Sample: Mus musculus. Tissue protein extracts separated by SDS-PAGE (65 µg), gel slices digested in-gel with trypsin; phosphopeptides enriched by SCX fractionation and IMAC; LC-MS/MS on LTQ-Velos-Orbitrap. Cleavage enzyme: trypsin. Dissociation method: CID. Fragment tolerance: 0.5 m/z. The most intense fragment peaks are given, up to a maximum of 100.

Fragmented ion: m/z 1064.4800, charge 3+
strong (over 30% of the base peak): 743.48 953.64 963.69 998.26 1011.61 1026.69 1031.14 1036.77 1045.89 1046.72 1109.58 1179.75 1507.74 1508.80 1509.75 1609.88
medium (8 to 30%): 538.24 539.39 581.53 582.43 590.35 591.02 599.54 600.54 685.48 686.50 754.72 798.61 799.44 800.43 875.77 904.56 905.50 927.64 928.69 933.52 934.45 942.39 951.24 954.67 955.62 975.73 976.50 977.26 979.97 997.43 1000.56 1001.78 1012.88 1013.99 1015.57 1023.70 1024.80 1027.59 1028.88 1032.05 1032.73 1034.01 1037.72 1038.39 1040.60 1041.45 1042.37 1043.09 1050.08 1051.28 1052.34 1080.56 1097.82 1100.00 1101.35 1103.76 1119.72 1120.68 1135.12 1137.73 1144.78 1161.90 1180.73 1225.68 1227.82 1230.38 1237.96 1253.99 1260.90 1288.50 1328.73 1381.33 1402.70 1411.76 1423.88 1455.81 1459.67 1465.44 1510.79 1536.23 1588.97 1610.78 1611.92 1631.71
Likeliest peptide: FVPSQDTEAGSDM[Oxidation]GPGGSFEPEPLGSPLDVR
Confidence: 90%
Other candidates: none
Modifications: oxidation on M13; Elemental formula: C137H207N35O51S; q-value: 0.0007; Protein match: Kelch repeat and BTB domain-containing protein 11 (Kbtbd11, Q8BNW9); Position in protein: 581-611; Protein's organism: Mus musculus; Residues whose order the peaks leave open: F1-S4, Q5-E8, A9-G10, S11-S18, P21-E22, P23-L24, P27-D29, V30-R31
Peaks accounted for: {"599.54": "y5", "686.50": "y6", "743.48": "y7", "904.56": "b8", "942.39": "b19^2+", "953.64": "y9", "954.67": "y9 isotope", "998.26": "b20-18^2+", "1015.57": "b10-17", "1080.56": "y21^2+", "1144.78": "y23^2+", "1179.75": "y11", "1180.73": "y11 isotope", "1381.33": "y27^2+", "1455.81": "y13", "1459.67": "b29^2+", "1631.71": "b17-18"}